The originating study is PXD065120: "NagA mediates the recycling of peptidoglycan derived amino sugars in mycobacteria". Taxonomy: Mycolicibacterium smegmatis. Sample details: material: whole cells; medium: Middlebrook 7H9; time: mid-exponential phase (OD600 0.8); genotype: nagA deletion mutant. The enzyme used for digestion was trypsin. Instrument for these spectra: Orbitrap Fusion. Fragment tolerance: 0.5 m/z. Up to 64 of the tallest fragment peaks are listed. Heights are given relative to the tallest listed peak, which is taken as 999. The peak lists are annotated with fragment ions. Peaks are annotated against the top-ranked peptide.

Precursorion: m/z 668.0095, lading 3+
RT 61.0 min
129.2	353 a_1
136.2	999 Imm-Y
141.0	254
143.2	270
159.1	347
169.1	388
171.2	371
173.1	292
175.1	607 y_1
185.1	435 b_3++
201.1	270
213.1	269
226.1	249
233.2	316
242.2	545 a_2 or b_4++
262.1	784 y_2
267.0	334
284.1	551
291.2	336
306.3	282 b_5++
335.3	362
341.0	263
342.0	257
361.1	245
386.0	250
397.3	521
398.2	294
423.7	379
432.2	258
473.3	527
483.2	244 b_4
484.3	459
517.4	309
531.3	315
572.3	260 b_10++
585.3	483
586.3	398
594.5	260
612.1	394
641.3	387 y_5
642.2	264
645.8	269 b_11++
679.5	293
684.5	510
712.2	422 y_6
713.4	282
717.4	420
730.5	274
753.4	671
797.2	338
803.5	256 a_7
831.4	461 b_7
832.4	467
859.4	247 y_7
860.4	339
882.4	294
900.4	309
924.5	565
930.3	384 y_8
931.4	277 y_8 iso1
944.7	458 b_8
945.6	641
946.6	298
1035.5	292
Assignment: RLVNQGYIQAFAYTDSR 99%
Modifications: none | Chemical formula: C89H136N26O27 | Calculated monoisotopic mass: 2001.0068 Da | Precursor error: -0.1 ppm | Backbone bonds with an ion: 11 of 16 | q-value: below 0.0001 | Protein match: Leucine--tRNA ligase (leuS, A0R7H5) | Taxon: Mycolicibacterium smegmatis | Measured neutral mass: 2001.007 Da